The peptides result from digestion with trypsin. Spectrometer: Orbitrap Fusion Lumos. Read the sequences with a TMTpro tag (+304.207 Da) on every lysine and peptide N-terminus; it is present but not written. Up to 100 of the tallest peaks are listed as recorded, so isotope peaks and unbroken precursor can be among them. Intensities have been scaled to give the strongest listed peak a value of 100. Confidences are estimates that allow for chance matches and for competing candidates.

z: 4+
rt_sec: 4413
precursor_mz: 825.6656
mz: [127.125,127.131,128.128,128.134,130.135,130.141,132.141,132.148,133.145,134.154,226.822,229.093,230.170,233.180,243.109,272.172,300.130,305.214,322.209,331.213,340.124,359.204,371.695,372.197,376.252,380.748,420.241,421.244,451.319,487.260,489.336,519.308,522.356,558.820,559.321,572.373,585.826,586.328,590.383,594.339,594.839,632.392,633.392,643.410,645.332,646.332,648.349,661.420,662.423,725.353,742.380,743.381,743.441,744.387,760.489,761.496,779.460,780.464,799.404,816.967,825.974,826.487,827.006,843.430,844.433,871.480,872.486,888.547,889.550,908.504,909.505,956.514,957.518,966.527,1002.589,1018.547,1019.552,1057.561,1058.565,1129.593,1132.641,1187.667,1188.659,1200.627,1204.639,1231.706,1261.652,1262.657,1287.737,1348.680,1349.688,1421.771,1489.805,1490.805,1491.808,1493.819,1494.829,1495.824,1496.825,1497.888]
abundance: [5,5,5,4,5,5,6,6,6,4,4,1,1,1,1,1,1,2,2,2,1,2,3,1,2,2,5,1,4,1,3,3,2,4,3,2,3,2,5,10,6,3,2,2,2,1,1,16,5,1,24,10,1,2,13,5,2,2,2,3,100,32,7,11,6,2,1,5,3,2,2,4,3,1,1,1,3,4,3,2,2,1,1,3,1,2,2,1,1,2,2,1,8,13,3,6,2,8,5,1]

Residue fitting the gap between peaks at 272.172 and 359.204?
Observed 87.032, residue mass 87.032, matched to serine (S).

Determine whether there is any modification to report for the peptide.
Negative.

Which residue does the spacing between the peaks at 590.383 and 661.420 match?
Gap 71.037: alanine (A), residue mass 71.037.

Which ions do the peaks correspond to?
742.38 -> y7; 661.42 -> b4; 760.49 -> b5; 843.43 -> y8; 743.38 -> y7 isotope; 132.14 -> tag reporter; 133.15 -> tag reporter; 132.15 -> tag reporter; 844.43 -> y8 isotope; 130.14 -> tag reporter; 130.14 -> tag reporter; 888.55 -> b6; 128.13 -> tag reporter; 662.42 -> b4 isotope; 590.38 -> b3; 761.50 -> b5 isotope; 127.13 -> tag reporter; 127.13 -> tag reporter; 956.51 -> y9; 134.15 -> tag reporter; 1057.56 -> y10; 128.13 -> tag reporter; 957.52 -> y9 isotope; 371.70 -> y7++; 1058.57 -> y10 isotope; 489.34 -> b2; 889.55 -> b6 isotope; 376.25 -> b1; 744.39 -> y7 2nd isotope; 643.41 -> b4-H2O; 645.33 -> y6; 1348.68 -> y13; 1349.69 -> y13 isotope; 1261.65 -> y12; 305.21 -> whole tag; 572.37 -> b3-H2O; 359.20 -> y3; 1262.66 -> y12 isotope; 300.13 -> internal NNA; 1002.59 -> b7; 229.09 -> internal NN; 1187.67 -> b9; 372.20 -> y7++ isotope; 272.17 -> y2; 725.35 -> y7-NH3; 487.26 -> y4; 646.33 -> y6 isotope; 243.11 -> internal QN; 1204.64 -> y11

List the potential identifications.
ALTAVQNNAVDSGQDYSGFTLTPSAQSPR
Reliability: 0.99

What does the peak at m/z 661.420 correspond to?
m/z 661.420 corresponds to b4, i.e. the first 4 residues (ALTA), charge 1+.

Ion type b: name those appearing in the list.
b1, b2, b3, b4, b5, b6, b7 and b9.

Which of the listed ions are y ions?
y2, y3, y4, y6, y7, y8, y9, y10, y11, y12 and y13.